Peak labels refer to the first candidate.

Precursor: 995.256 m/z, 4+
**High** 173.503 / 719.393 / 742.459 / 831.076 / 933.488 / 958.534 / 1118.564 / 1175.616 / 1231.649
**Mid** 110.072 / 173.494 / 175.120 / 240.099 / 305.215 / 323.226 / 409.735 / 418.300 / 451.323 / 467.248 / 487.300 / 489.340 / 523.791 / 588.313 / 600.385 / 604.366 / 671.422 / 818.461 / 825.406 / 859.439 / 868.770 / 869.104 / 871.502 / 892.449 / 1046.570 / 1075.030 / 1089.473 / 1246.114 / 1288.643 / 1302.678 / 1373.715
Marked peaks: y1 at 175.120 | y4 at 487.300 | y5 at 600.385 | y6 at 671.422 | y7 at 742.459 | y8 at 871.502 | y9 at 958.534 | y10 at 1118.564 | y11 at 1231.649 | y12 at 1302.678 | y13 at 1373.715 | b1 at 418.300 | b2 at 489.340 | b3 at 604.366 | b4 at 719.393 | b5 at 818.461 | b6 at 933.488 | b7 at 1046.570 | b8 at 1175.616 | b17(2+) at 1075.030 | b21(2+) at 1246.114 | b21(3+) at 831.076 | b22(3+) at 868.770 | b23(3+) at 892.449 | imm(H) at 110.072 | whole tag at 305.215 | b22(3+) isotope at 869.104
Call: [+304.2071]-LADDVDLEQVANETHGHVGADLAALC[+57.0215]SEAALQAIR via the M+1 peak, fairly high
Formula: C162[13C]7H275N47[15N]2O59S
Explained intensity: 81%
Bond coverage: 21 of 34
Precursor neutral mass: 3976.995 Da (M+1 peak)
Residues the ladder does not order: Q9-H17, V18-D21, Q32-I34

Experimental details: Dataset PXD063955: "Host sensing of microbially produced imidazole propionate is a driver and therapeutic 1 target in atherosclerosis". Organism: Mus musculus. Digestion: trypsin. Setup: Orbitrap Fusion, HCD.